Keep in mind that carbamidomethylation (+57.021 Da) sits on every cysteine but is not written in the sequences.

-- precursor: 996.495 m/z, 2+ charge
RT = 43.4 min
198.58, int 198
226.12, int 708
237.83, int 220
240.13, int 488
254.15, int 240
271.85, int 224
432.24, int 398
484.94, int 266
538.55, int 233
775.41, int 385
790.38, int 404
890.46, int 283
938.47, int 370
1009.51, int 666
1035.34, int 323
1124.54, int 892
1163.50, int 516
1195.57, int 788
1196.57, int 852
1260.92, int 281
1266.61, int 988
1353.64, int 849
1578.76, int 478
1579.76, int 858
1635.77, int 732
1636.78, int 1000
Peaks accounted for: 432.24 = y3 +AWR, 775.41 = y6 +ETL, 938.47 = y7 +Y, 1009.51 = y8 +A, 1124.54 = y9 +D, 1195.57 = y10 +A, 1266.61 = y11 +A, 1353.64 = y12 +S, 1578.76 = y14 +PQ, 1635.77 = y15 +G, 240.13 = b3-H2O, 226.12 = int(PQ), 1196.57 = y10 13C, 1579.76 = y14 13C, 1636.78 = y15 13C
Top candidate: AVSVGPQSAADAYETLAWR [confident]
Modified residues: none
Molecular formula: C88H134N24O29
Calculated monoisotopic mass: 1990.9749 Da
Share of listed intensity explained: 77%
Backbone bonds with an ion: 10 of 18
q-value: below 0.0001
Precursor neutral mass: 1990.975 Da
Order taken from the database: A1-V4, P6-Q7, E14-L16, A17-R19

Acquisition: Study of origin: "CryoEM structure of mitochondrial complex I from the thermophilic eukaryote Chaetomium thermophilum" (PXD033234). Material from Thermochaetoides thermophila was analysed. For digestion, trypsin was used. The peptide ions were fragmented by HCD; the mass spectrometer was Orbitrap Fusion Lumos.